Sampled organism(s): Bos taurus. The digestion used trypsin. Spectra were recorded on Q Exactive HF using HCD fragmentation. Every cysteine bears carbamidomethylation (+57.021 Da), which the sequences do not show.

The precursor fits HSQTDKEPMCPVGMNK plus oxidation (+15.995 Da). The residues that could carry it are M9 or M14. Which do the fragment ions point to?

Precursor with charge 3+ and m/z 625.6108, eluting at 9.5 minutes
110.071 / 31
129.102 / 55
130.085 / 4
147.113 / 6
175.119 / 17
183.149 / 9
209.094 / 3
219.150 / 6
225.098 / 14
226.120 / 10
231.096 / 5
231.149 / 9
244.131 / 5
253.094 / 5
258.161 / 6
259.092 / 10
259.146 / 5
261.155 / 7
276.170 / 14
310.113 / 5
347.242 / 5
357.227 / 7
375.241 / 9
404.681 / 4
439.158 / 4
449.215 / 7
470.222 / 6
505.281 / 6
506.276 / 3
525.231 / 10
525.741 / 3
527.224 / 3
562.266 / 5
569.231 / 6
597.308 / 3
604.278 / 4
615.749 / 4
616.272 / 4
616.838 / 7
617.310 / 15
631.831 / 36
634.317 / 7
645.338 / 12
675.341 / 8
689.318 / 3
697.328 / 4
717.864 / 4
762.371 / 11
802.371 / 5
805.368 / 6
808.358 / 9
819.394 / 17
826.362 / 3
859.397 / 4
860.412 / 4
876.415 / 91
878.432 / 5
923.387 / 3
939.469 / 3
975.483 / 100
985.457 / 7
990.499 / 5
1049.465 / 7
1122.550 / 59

The site turns out to be M9: HSQTDKEPM[Oxidation]CPVGMNK. A modification at M9 accounts for y4 at 449.215, y6 at 645.338 and y7 at 805.368, whereas one at M14 does not.

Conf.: near certain
Matched peaks: 147.113 y1 +K | 261.155 y2 +N | 449.215 y4 +GM | 645.338 y6 +PV | 805.368 y7 +C | 1049.465 y9 +PM[Oxidation] | 525.231 y9^2+ | 225.098 b2 +HS | 569.231 b5 +QTD | 697.328 b6 +K | 826.362 b7 +E | 615.749 b10^2+ +PM[Oxidation]C | 129.102 y1-H2O | 130.085 y1-NH3 | 244.131 y2-NH3 | 985.457 y9-CH4SO | 808.358 b7-H2O | 404.681 b7-H2O^2+ | 527.224 b9-NH3^2+ | 604.278 precursor-CH4SO^3+ | 110.071 Imm-H